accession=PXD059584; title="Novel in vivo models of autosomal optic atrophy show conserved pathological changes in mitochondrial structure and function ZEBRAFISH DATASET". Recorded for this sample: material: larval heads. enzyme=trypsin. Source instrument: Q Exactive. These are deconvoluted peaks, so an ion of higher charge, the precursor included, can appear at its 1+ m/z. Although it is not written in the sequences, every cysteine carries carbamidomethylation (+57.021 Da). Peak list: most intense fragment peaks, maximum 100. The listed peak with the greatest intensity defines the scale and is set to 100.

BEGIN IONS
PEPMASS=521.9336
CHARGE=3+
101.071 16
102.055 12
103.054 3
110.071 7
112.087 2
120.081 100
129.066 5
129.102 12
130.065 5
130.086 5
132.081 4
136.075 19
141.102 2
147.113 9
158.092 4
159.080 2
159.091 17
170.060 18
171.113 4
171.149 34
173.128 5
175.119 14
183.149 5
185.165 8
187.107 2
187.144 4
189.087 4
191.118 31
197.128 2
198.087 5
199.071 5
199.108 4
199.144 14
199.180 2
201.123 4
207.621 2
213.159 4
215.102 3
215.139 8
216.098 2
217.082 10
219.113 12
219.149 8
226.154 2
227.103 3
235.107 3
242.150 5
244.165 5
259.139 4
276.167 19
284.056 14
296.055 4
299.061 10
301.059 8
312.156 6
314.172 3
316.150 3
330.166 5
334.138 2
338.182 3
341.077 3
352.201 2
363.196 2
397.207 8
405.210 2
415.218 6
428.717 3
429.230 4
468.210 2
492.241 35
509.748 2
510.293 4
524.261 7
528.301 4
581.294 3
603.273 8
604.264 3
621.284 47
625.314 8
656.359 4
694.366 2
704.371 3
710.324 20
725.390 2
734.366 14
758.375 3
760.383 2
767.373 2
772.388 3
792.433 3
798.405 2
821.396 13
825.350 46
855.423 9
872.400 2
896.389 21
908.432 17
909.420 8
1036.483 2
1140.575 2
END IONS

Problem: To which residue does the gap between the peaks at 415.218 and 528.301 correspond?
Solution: Subtraction gives 113.083, which matches the residue mass of leucine or isoleucine (L/I) (113.084).

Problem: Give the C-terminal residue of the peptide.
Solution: Arginine (R)

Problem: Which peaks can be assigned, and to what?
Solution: y1 175.119, y2 276.167, y3 405.210, y4 492.241, y5 621.284, y6 734.366, y7 821.396, y8 908.432, y9 1036.483, b2 199.144, b3 314.172, b4 415.218, b5 528.301, b6 656.359, y1-NH3 158.092, y2-NH3 259.139, y5-H2O 603.273, y5-NH3 604.264, y9-H2O^2 509.748, b4-H2O 397.207, b5-H2O 510.293, b7-H2O 725.390, a2 171.149, internal DTL-H2O 312.156, internal VDT 316.150, internal DTL 330.166, Imm-Q 101.071, Imm-E 102.055, Imm-R-NH3 112.087

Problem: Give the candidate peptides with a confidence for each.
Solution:
  VVDTLQSSLESETR (prob. 0.99)

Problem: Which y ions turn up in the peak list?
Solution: y1, y2, y3, y4, y5, y6, y7, y8 and y9.

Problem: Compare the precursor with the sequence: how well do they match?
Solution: Computed m/z 521.9335, giving +0.1 ppm error.